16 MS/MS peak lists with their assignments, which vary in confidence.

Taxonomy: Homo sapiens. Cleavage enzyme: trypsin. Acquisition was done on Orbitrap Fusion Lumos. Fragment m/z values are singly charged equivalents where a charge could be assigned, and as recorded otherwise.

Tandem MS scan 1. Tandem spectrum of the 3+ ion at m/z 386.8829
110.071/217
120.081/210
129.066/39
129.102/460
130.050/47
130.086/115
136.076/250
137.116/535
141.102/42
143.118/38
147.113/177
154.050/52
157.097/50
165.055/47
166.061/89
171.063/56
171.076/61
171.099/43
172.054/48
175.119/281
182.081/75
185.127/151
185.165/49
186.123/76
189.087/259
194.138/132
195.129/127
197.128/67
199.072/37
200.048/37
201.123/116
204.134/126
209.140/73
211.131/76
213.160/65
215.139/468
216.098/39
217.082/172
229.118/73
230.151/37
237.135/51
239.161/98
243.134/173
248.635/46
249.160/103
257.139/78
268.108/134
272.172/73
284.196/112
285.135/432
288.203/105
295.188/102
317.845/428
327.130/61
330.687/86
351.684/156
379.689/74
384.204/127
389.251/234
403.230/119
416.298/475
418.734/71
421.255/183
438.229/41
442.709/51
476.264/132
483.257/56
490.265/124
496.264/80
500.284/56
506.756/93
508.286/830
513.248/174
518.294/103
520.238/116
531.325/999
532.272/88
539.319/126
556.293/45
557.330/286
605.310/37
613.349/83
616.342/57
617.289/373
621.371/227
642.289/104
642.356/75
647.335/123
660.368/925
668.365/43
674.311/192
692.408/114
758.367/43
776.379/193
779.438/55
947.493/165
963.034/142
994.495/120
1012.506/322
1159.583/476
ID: GK[Label:13C(6)15N(2)]EGSALSHVR[Label:13C(6)15N(4)] [99%]
Fragment annotation:
110.071  immonium H
185.127  y1
194.138  b2
211.131  y3++
284.196  y2
295.188  a3
418.734  y8++
421.255  y3
438.229  b9++
483.257  y9++
508.286  y4
621.371  y5
692.408  y6
779.438  y7
947.493  y9-H2O

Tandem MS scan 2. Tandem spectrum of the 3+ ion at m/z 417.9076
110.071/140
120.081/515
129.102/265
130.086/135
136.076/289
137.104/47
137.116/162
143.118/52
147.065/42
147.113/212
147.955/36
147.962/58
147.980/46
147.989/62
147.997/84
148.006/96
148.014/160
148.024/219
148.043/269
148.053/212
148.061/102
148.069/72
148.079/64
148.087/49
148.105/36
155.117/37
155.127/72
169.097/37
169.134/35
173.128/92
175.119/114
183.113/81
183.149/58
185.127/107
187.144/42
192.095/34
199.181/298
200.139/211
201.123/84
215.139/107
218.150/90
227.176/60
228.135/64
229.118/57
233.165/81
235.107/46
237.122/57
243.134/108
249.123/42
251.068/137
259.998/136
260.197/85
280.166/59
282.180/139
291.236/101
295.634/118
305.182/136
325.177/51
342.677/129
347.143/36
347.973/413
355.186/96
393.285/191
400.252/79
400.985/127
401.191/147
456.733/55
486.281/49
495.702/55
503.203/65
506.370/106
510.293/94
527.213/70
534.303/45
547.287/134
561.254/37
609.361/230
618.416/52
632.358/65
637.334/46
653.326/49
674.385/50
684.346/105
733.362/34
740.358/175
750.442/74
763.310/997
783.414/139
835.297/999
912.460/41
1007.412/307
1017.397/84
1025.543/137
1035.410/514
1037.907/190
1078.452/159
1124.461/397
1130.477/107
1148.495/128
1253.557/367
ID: LILEVHQFSR[Label:13C(6)15N(4)] [75%]; else none of these [25%]
Fragment annotation:
110.071  immonium H
120.081  immonium F
185.127  y1
199.181  a2
227.176  b2
342.677  y5++
456.733  y7++
534.303  b9++
547.287  y4
684.346  y5
783.414  y6
912.460  y7
1025.543  y8

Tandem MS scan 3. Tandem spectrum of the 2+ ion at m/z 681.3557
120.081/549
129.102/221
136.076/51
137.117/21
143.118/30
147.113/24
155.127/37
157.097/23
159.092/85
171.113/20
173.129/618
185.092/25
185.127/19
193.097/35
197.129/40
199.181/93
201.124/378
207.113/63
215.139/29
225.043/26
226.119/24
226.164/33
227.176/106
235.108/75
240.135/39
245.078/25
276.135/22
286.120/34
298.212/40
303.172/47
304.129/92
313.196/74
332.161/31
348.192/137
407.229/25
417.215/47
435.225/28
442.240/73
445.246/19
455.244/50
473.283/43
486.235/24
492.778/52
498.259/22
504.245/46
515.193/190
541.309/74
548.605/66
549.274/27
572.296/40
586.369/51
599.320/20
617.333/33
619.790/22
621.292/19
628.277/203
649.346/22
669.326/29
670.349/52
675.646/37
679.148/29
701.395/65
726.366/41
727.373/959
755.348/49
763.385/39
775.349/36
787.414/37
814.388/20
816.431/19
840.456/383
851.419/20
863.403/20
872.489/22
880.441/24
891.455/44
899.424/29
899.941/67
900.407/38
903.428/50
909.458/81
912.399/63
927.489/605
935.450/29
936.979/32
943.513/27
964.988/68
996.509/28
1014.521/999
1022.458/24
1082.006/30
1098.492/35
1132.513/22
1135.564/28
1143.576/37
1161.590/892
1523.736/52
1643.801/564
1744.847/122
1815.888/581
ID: SLFSSIGEVESAK[Label:13C(6)15N(2)] [99%]
Fragment annotation:
120.081  immonium F
137.117  y1-H2O
143.118  int(IG-CO)
155.127  y1
171.113  int(IG)
173.129  a2
201.124  b2
207.113  int(FS-CO)
226.164  y2
235.108  int(FS)
313.196  y3
348.192  b3
407.229  a4
417.215  b4-H2O
435.225  b4
442.240  y4
455.244  y9-H2O++
504.245  b5-H2O
541.309  y5
572.296  y11-H2O++
617.333  b6-H2O
670.349  y6
727.373  y7
840.456  y8
927.489  y9
996.509  y10-H2O
1014.521  y10
1143.576  y11-H2O
1161.590  y11

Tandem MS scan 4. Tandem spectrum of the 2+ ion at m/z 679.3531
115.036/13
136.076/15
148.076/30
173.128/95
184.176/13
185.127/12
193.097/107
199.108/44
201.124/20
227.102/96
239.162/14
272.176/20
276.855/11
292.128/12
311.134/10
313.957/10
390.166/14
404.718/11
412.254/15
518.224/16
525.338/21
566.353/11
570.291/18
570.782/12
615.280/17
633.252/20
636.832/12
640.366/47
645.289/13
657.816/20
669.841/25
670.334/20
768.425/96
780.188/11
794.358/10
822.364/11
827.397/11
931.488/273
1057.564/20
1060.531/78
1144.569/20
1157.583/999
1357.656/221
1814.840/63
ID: SIPEYQDINLR[Label:13C(6)15N(4)] [99%]
Fragment annotation:
136.076  immonium Y
173.128  a2
185.127  y1
199.108  int(PE-CO)
201.124  b2
227.102  int(PE)
292.128  int(YQ)
390.166  int(PEY)
412.254  y3
518.224  int(PEYQ)
525.338  y4
570.291  y9-H2O++
570.782  y9-NH3++
633.252  int(PEYQD)
640.366  y5
768.425  y6
931.488  y7
1060.531  y8
1157.583  y9

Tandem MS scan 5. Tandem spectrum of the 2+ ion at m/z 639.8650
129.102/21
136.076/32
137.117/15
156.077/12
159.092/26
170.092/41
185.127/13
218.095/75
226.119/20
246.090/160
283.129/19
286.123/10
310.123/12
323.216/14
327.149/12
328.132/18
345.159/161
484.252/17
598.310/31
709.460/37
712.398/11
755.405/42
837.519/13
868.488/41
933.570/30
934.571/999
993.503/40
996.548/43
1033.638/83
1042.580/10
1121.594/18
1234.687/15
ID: NMVPQQALVIR[Label:13C(6)15N(4)] [99%]
Fragment annotation:
185.127  y1
218.095  a2
226.119  int(PQ)
246.090  b2
327.149  b3-H2O
328.132  b3-NH3
345.159  b3
709.460  y6
837.519  y7
934.571  y8
1033.638  y9

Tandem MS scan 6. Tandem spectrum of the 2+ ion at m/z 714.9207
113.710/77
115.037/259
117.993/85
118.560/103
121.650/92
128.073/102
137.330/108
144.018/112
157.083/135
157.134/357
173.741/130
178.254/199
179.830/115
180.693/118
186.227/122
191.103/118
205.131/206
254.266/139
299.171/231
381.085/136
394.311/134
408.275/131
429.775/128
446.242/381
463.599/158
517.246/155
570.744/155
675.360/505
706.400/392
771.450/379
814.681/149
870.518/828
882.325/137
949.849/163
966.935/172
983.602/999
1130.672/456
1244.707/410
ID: ALNFLVNEFLLK[Label:13C(6)15N(2)] [90%]
Fragment annotation:
157.134  a2
299.171  b3
446.242  b4
771.450  y6
870.518  y7
983.602  y8
1130.672  y9
1244.707  y10

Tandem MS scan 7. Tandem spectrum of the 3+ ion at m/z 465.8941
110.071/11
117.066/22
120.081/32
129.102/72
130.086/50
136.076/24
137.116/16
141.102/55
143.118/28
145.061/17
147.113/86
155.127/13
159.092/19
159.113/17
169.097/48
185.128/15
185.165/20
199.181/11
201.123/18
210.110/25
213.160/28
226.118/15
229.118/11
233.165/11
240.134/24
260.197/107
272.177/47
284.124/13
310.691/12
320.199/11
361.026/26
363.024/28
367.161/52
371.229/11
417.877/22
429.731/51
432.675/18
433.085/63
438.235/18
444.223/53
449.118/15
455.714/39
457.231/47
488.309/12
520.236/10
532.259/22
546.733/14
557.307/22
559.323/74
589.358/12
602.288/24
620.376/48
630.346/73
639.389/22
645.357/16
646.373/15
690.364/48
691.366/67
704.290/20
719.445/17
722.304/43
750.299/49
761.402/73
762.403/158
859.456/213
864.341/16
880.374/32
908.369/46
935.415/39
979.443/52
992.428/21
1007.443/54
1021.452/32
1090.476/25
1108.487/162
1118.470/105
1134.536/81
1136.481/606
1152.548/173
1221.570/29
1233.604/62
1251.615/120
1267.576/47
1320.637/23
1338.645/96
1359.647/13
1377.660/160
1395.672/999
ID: GSVLEPEGTVEIK with a calcium ion in place of two protons (+37.947 Da); the site is not settled [90%]
Fragment annotation:
117.066  a2
129.102  y1-H2O
130.086  y1-NH3
145.061  b2
147.113  y1
226.118  b3-H2O
260.197  y2
371.229  y3-H2O
417.877  y11+++
455.714  y8++
488.309  y4
520.236  y9++
589.358  y5
646.373  y6
722.304  a7
750.299  b7
880.374  a9
908.369  b9
979.443  a10
1007.443  b10
1021.452  y9-H2O
1108.487  a11
1118.470  b11-H2O
1134.536  y10-H2O
1136.481  b11
1152.548  y10
1233.604  y11-H2O
1251.615  y11
1320.637  y12-H2O
1338.645  y12
1395.672  precursor

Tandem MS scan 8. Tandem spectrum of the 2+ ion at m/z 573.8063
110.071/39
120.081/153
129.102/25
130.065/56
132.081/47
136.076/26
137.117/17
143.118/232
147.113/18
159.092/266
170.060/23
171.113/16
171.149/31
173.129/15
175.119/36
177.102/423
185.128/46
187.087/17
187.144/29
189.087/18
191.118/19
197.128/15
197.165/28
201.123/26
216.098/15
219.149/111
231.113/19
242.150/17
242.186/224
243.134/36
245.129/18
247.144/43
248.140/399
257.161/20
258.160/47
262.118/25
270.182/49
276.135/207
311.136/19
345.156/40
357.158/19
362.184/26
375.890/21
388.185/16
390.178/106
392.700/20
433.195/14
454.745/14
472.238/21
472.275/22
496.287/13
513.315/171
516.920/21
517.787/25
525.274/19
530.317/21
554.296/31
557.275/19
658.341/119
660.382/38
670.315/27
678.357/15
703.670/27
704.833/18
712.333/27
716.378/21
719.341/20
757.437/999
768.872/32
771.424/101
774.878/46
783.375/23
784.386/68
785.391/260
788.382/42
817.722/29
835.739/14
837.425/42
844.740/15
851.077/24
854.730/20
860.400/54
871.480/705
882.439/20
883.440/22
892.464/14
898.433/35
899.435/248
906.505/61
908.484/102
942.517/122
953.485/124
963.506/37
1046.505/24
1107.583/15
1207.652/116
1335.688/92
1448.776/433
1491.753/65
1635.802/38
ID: [Carbamidomethyl]-FANPFPAAVR [80%]; else none of these [20%]
Fragment annotation:
120.081  immonium F
143.118  int(AV-CO)
171.113  int(AV)
175.119  y1
177.102  a1
242.150  int(AAV)
245.129  int(PF)
248.140  a2
257.161  y5++
276.135  b2
362.184  a3
390.178  b3
496.287  y5-NH3
513.315  y5
660.382  y6
757.437  y7
784.386  b7-H2O
871.480  y8
942.517  y9

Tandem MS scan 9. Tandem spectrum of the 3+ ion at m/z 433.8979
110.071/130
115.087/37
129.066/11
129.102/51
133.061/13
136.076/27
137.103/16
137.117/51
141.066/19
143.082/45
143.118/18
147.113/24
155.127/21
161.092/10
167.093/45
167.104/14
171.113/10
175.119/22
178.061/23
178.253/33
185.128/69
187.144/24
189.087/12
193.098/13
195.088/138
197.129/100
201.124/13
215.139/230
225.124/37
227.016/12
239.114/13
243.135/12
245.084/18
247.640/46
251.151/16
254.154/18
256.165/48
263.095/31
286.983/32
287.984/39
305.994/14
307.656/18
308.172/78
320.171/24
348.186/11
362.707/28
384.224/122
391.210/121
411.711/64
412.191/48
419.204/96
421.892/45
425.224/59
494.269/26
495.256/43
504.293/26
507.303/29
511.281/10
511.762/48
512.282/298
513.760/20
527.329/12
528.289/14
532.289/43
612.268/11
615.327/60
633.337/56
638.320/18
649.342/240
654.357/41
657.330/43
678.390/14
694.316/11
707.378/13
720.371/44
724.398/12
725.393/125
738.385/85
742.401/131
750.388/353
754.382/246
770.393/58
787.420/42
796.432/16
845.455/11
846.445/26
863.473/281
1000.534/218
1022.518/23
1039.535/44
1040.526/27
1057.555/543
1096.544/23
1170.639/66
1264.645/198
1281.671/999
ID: ELGHLTHQQAR[Label:13C(6)15N(4)] [99%]
Fragment annotation:
110.071  immonium H
143.118  int(LG-CO)
167.093  int(GH-CO)
171.113  int(LG)
185.128  y1
195.088  int(GH)
215.139  a2
225.124  b2-H2O
239.114  int(TH)
243.135  b2
251.151  int(HL)
256.165  y2
308.172  int(LGH)
384.224  y3
419.204  b4-H2O
494.269  y4-H2O
495.256  y4-NH3
512.282  y4
513.760  b9-H2O++
532.289  b5-H2O
633.337  b6-H2O
649.342  y5
750.388  y6
770.393  b7-H2O
846.445  y7-NH3
863.473  y7
1000.534  y8
1039.535  y9-H2O
1040.526  y9-NH3
1057.555  y9
1170.639  y10

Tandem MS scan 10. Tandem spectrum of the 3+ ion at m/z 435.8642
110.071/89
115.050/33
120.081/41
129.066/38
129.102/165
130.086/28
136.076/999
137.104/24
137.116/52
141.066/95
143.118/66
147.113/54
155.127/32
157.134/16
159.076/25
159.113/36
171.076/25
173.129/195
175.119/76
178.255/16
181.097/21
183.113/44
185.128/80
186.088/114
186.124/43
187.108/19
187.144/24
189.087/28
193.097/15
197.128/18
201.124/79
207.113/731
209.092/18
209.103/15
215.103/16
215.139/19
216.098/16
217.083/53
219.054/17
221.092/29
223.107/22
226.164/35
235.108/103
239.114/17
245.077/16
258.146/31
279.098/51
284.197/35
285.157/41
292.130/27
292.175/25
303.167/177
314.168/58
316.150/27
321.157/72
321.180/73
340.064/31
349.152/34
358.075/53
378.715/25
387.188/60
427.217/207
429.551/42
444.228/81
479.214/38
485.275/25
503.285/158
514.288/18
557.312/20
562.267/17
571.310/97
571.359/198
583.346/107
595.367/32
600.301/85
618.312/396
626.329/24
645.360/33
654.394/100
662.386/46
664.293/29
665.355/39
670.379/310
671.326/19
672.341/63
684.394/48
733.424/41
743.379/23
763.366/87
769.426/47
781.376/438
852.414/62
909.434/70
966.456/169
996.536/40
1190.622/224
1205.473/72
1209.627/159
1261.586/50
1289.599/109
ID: unknown

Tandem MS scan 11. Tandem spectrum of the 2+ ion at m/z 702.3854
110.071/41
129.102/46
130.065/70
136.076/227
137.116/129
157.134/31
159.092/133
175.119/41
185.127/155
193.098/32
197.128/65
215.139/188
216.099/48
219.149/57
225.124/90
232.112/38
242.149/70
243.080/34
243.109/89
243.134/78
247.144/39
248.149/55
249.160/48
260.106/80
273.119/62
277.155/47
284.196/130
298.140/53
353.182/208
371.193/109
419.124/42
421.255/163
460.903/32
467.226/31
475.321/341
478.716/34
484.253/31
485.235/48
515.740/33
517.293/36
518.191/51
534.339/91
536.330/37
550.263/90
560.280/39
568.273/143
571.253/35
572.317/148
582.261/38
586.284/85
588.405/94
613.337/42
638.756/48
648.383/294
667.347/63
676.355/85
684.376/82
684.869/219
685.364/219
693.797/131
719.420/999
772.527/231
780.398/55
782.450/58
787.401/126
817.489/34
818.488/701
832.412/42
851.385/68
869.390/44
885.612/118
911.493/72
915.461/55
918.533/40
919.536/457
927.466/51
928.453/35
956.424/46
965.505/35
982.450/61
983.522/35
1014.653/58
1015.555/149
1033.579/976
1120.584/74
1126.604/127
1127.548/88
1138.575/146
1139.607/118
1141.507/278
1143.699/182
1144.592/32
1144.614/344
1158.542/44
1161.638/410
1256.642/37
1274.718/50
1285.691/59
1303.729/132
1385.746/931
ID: ELQNTVANLHVR[Label:13C(6)15N(4)] [99%]
Fragment annotation:
110.071  immonium H
185.127  y1
215.139  a2
216.099  int(NT)
225.124  b2-H2O
242.149  int(LQ)
243.109  int(QN)
243.134  b2
284.196  y2
353.182  b3-H2O
371.193  b3
421.255  y3
467.226  b4-H2O
485.235  b4
517.293  y9++
534.339  y4
568.273  b5-H2O
572.317  y10-H2O++
586.284  b5
648.383  y5
667.347  b6-H2O
719.420  y6
818.488  y7
919.536  y8
965.505  b9-H2O
983.522  b9
1033.579  y9
1120.584  b10
1144.614  y10-NH3
1161.638  y10
1274.718  y11

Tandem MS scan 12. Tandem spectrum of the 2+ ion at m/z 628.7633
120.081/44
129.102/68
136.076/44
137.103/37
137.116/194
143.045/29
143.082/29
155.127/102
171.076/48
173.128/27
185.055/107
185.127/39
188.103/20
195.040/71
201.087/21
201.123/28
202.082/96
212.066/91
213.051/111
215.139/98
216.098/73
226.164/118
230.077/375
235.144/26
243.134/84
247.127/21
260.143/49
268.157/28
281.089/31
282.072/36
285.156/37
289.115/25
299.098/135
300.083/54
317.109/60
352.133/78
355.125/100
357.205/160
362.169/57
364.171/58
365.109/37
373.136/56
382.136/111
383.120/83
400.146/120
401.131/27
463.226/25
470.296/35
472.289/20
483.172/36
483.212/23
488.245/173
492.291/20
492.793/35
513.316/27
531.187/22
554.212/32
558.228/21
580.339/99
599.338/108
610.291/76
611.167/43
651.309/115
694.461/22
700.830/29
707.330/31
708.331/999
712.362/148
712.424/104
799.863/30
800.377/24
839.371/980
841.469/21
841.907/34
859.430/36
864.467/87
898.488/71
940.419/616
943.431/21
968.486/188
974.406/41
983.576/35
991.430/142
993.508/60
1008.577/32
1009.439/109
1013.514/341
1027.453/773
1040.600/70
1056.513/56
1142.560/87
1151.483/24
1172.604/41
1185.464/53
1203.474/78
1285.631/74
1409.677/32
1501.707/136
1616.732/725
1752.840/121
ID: DNSTMGYMMAK[Label:13C(6)15N(2)] [99%]
Fragment annotation:
136.076  immonium Y
137.116  y1-H2O
155.127  y1
202.082  a2
212.066  b2-H2O
213.051  b2-NH3
226.164  y2
230.077  b2
289.115  a3
299.098  b3-H2O
300.083  b3-NH3
317.109  b3
352.133  int(MGY)
357.205  y3
400.146  b4-H2O
401.131  b4-NH3
483.172  int(MGYM)
488.245  y4
531.187  b5-H2O
651.309  y5
708.331  y6
839.371  y7
940.419  y8
1009.439  y9-H2O
1027.453  y9

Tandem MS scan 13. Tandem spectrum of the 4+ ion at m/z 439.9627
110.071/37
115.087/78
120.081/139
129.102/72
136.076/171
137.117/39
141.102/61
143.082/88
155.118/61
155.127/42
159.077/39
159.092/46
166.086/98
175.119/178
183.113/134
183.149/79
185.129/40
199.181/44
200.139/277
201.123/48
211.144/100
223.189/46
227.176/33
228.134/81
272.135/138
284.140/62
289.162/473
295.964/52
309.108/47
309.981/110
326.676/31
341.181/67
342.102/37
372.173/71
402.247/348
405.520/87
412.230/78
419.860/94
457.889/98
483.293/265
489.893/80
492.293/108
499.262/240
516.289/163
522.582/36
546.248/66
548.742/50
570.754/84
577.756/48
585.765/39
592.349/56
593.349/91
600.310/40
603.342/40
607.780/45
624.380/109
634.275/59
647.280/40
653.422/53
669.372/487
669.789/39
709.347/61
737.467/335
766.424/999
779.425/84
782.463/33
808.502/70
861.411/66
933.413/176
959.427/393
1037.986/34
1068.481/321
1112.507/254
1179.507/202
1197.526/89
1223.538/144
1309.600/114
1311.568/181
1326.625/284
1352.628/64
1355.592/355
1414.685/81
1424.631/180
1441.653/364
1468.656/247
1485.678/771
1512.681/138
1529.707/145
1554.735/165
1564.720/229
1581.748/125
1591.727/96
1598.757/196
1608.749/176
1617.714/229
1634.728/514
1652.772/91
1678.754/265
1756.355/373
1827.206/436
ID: NLDIERPTYTNLNR and a calcium ion in place of two protons (+37.947 Da), position not fixed by the fragments [90%]
Fragment annotation:
136.076  immonium Y
175.119  y1
200.139  a2
228.134  b2
272.135  y2-NH3
289.162  y2
402.247  y3
499.262  y4-NH3
516.289  y4
570.754  b9++
600.310  y5-NH3
669.789  b11-NH3++
959.427  b8-H2O
1223.538  b10-H2O
1355.592  b11
1414.685  y11
1512.681  y12-NH3
1529.707  y12
1564.720  b13-H2O

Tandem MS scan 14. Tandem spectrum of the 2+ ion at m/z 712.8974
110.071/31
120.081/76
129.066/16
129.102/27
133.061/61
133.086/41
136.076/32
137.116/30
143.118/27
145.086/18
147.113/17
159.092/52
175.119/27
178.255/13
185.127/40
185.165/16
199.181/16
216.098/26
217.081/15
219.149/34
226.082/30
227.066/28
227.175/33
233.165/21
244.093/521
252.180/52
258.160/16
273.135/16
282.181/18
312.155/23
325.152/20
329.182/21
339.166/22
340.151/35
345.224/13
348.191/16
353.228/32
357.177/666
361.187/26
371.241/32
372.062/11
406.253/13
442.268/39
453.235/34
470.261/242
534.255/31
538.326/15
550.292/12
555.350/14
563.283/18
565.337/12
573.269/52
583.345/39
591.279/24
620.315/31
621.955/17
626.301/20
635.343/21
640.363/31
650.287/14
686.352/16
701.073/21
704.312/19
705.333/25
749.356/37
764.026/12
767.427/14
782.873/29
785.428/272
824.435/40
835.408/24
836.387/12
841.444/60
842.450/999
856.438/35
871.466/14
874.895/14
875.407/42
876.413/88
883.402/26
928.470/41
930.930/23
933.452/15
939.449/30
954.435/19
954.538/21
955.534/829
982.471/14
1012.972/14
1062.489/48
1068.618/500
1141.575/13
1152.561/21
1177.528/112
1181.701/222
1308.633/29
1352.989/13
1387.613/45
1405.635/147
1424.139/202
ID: DQLLLGPTYATPK[Label:13C(6)15N(2)] [99%]
Fragment annotation:
136.076  immonium Y
137.116  y1-H2O
199.181  int(LL-CO)
216.098  a2
226.082  b2-H2O
227.066  b2-NH3
227.175  int(LL)
244.093  b2
252.180  y2
329.182  a3
339.166  b3-H2O
340.151  b3-NH3
353.228  y3
357.177  b3
406.253  y4-H2O
442.268  a4
453.235  b4-NH3
470.261  b4
534.255  int(PTYAT)
555.350  a5
565.337  b5-H2O
583.345  b5
640.363  b6
785.428  y7
824.435  y8-H2O
842.450  y8
955.534  y9
1068.618  y10
1181.701  y11

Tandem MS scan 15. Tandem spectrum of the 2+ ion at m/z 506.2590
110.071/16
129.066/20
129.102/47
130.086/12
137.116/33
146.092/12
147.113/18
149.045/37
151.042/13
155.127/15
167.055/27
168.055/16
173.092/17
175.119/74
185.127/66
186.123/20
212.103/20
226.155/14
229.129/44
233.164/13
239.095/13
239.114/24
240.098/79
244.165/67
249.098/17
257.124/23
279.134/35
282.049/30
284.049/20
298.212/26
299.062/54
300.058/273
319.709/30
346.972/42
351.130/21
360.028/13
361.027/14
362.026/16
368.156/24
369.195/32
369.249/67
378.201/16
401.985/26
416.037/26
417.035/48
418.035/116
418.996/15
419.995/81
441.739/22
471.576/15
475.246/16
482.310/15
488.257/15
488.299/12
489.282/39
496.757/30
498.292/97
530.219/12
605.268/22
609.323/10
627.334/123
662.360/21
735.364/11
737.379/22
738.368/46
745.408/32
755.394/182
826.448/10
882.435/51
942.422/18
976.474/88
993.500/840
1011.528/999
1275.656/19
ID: QQQEEALR[Label:13C(6)15N(4)] [99%]
Fragment annotation:
185.127  y1
229.129  a2
239.114  b2-H2O
240.098  b2-NH3
257.124  b2
298.212  y2
368.156  b3-NH3
369.195  y6-H2O++
369.249  y3
378.201  y6++
498.292  y4
609.323  y5-H2O
627.334  y5
737.379  y6-H2O
738.368  y6-NH3
755.394  y6

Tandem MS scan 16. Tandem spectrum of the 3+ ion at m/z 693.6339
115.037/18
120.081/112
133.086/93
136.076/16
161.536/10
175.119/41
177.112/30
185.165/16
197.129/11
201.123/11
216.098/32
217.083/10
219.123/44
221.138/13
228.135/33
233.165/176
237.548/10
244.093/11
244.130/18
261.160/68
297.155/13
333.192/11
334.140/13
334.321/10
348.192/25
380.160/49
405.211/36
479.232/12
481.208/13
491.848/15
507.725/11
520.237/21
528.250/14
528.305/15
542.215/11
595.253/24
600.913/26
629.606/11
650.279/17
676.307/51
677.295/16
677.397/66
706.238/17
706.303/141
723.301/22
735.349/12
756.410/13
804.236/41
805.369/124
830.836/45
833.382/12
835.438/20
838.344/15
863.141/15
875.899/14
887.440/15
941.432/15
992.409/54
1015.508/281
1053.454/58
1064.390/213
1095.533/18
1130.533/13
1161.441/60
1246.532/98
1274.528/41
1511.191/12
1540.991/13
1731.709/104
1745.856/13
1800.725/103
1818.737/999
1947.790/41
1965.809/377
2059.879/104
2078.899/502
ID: LFSASEFEDPLVGEDTER with a calcium ion in place of two protons (+37.947 Da) (unlocalised) [90%]
Fragment annotation:
120.081  immonium F
175.119  y1
217.083  int(DT)
233.165  a2
261.160  b2
348.192  b3
405.211  y3
520.237  y4
706.303  y6
805.369  y7
830.836  y14++
1015.508  y9
1064.390  b9
1130.533  y10
1161.441  b10
1246.532  a11
1274.528  b11
1731.709  y15
1800.725  y16-H2O
1818.737  y16
1947.790  y17-H2O
1965.809  y17
2078.899  precursor